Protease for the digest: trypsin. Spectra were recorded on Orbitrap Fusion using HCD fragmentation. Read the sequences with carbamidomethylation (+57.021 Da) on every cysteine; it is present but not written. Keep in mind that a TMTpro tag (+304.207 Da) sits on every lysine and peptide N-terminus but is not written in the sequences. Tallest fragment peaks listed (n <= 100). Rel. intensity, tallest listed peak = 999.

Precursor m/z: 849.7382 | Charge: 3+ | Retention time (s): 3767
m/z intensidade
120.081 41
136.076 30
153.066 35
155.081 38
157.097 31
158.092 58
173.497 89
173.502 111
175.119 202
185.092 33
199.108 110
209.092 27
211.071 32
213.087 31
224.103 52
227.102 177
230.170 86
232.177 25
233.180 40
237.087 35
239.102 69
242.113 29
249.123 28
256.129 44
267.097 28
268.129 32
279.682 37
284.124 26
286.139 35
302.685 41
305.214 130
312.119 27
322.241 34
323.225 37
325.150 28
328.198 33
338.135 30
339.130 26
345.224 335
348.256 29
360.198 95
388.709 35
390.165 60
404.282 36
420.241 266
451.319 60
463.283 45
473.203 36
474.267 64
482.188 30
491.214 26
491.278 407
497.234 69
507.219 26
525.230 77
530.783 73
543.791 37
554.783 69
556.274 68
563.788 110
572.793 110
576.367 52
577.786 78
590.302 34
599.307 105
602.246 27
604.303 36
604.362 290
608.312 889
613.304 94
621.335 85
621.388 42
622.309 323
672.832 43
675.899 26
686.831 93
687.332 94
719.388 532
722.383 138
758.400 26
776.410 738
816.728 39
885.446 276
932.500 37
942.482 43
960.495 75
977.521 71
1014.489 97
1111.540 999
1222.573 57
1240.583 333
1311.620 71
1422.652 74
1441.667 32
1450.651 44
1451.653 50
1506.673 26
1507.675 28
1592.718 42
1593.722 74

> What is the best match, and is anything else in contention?
#1 DALDGPSM(+15.99)EAEPEYTFEGLR: 0.90

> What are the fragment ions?
120.081 Imm-F, 136.076 Imm-Y, 155.081 GP internal, 157.097 PS-CO internal, 158.092 y1-NH3, 175.119 y1, 185.092 PS internal, 199.108 EP-CO internal, 209.092 EP-H2O internal, 224.103 GPS-H2O internal, 227.102 EP internal, 242.113 GPS internal, 249.123 TF internal, 286.139 LDG internal, 305.214 intact tag, 328.198 y3-NH3, 345.224 y3, 390.165 PEY internal, 420.241 b1, 463.283 a2, 474.267 y4, 491.214 PEYT internal, 491.278 b2, 556.274 y9^2+, 576.367 a3, 604.303 y5-NH3, 604.362 b3, 621.335 y5, 719.388 b4, 722.383 y6, 758.400 b5-H2O, 776.410 b5, 885.446 y7, 932.500 a7, 942.482 b7-H2O, 960.495 b7, 1014.489 y8, 1111.540 y9, 1222.573 y10-H2O, 1240.583 y10, 1311.620 y11, 1422.652 y12-H2O